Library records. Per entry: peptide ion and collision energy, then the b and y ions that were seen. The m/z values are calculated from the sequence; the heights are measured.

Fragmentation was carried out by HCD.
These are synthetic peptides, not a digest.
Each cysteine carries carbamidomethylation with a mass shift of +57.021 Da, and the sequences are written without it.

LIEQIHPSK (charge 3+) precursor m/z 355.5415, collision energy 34
147.113=23 = y1
227.175=5 = b2
234.145=43 = y2
234.632=3 = y4 2+
331.198=100 = y3
355.203=7 = y6 2+
468.257=14 = y4
581.341=6 = y5
709.399=5 = y6
838.442=11 = y7

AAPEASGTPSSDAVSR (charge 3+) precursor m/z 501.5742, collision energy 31
143.081=25 = b2
175.119=91 = y1
240.134=15 = b3
262.151=22 = y2
361.219=29 = y3
369.177=15 = b4
409.704=100 = y8 2+
432.257=33 = y4
460.228=13 = y9 2+
527.246=4 = b6
547.283=41 = y5
567.773=9 = y12 2+
584.267=5 = b7
634.315=34 = y6
680.821=11 = y14 2+
685.315=23 = b8
721.348=39 = y7
782.368=18 = b9
818.400=45 = y8
919.448=3 = y9
956.432=1 = b11
976.469=3 = y10
1134.539=1 = y12

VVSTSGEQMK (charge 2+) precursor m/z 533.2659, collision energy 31
147.113=5 = y1
199.144=46 = b2
278.153=3 = y2
286.176=4 = b3
340.158=1 = y6 2+
406.212=8 = y3
434.197=1 = y8 2+
535.254=2 = y4
592.276=10 = y5
679.308=21 = y6
780.356=13 = y7
867.388=100 = y8
966.456=9 = y9

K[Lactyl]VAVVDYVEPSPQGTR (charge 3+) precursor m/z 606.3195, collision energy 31
175.119=10 = y1
276.167=1 = y2
279.653=21 = y5 2+
285.186=1 = b5 2+
300.192=11 = b2
323.169=8 = y6 2+
333.188=10 = y3
371.229=13 = b3
371.696=11 = y7 2+
461.247=10 = y4
470.297=15 = b4
473.766=2 = b8 2+
558.299=36 = y5
569.366=7 = b5
645.331=12 = y6
684.393=22 = b6
742.384=100 = y7
847.456=21 = b7
871.427=18 = y8
946.524=2 = b8
970.495=4 = y9

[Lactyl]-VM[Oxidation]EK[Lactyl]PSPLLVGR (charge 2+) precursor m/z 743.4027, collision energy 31
172.097=6 = b1
175.119=9 = y1
232.140=16 = y2
319.132=46 = b2
327.719=1 = y6 2+
331.209=8 = y3
371.235=2 = y7 2+
419.761=1 = y8 2+
444.293=2 = y4
448.175=14 = b3
519.819=3 = y9 2+
557.377=1 = y5
648.291=4 = b4
654.430=6 = y6
741.462=3 = y7
838.515=100 = y8
929.428=1 = b7
1038.631=7 = y9
1042.513=1 = b8
1167.673=8 = y10
1254.665=1 = b10
1314.709=1 = y11